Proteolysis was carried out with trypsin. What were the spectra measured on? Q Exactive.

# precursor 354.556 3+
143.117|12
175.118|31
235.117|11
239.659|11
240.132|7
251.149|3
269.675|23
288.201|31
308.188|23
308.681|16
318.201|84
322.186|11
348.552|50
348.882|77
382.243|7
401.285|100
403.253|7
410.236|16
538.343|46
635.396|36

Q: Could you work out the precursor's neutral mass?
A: From (m/z − 1.00728) × 3 we get 1060.646 Da.

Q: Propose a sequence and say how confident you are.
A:
1) QKGLPHLLR	99%

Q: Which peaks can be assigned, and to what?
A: y_1 (175.118), y_2 (288.201), y_3 (401.285), y_4 (538.343), y_4 2+ (269.675), y_5 (635.396), y_5 2+ (318.201), y_7 2+ (403.253), b_2-NH3 (240.132), b_4-NH3 (410.236), b_6-H2O 2+ (322.186), parent-H2O 3+ (348.552), parent-NH3 3+ (348.882), internal PH (235.117), internal HL (251.149)